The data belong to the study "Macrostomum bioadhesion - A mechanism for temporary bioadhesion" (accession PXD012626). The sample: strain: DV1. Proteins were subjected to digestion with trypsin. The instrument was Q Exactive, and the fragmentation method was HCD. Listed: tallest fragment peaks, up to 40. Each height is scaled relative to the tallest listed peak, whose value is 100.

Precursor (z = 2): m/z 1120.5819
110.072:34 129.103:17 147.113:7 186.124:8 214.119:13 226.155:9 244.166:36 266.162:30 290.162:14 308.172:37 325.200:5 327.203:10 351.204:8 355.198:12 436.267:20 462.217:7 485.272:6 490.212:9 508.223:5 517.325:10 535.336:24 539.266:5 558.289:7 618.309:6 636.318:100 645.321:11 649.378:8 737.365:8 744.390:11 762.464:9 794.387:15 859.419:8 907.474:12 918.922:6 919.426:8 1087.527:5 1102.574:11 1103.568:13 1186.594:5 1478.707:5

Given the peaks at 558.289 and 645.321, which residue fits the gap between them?
The interval measures 87.032 and matches serine (S), residue mass 87.032.

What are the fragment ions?
308.172 [b3], 244.166 [y2], 110.072 [H immonium], 266.162 [int(HK)], 535.336 [b5], 436.267 [b4], 129.103 [y1-H2O], 290.162 [b3-H2O], 214.119 [int(VN)], 355.198 [y3-H2O], 645.321 [y6], 744.390 [y7], 327.203 [int(VNL)], 517.325 [b5-H2O], 762.464 [b7], 226.155 [y2-H2O], 649.378 [b6], 186.124 [int(VN-CO)], 859.419 [y8], 558.289 [y5], 147.113 [y1], 1478.707 [y13], 1087.527 [y10], 1186.594 [y11]

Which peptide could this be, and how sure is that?
AVHKVNLYEVEVDVSGQEPK, confident, 99%

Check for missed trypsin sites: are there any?
1 missed, following K4.

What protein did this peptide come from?
VWFD domain-containing protein (A0A1I8H5S9), residues 2341 to 2360 (shared; other genes: 3).